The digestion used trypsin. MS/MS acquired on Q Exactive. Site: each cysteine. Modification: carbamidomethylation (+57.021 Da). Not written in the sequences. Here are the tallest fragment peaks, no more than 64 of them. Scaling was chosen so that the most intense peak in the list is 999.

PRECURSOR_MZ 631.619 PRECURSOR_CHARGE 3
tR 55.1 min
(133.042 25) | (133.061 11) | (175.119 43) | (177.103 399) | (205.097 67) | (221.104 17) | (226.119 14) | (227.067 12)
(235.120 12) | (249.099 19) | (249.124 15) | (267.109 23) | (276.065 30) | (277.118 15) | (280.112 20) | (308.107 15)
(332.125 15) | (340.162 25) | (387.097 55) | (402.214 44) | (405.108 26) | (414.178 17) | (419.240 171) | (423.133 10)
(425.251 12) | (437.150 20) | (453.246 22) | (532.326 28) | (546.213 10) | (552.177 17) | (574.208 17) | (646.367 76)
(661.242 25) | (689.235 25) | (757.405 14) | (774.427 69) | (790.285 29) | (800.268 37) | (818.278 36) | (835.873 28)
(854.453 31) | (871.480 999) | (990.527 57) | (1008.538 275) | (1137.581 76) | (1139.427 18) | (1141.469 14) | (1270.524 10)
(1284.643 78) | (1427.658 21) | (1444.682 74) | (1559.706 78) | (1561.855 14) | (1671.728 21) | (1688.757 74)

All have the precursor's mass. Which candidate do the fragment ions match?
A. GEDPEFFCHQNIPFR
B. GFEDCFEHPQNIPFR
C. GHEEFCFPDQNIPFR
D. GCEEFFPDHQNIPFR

The answer is B. Matches among the b and y ions: 5 for A, 13 for B, 5 for C and 5 for D.

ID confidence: confident
Peak assignments: y1 +R 175.119, y3 +PF 419.240, y4 +I 532.326, y5 +N 646.367, y6 +Q 774.427, y7 +P 871.480, y8 +H 1008.538, y9 +E 1137.581, y10 +F 1284.643, y11 +C 1444.682, y12 +D 1559.706, y13 +E 1688.757, b2 +GF 205.097, y3-17 402.214, y6-17 757.405, y7-17 854.453, y11-17 1427.658, y13-17 1671.728, y13-18^2 835.873, a2 177.103, internal-PQ 226.119, internal-HP 235.120, internal-EH-18 249.099, internal-FE-28 249.124, internal-EH 267.109, internal-DC 276.065, internal-FE 277.118, internal-CF-28 280.112, internal-CF 308.107, internal-PQN 340.162, internal-EDC-18 387.097, internal-EDC 405.108, internal-FEH 414.178, internal-DCF 423.133, internal-CFE 437.150, internal-PQNI 453.246, internal-FEDC 552.177, internal-CFEH 574.208, imm(C(cam)) 133.042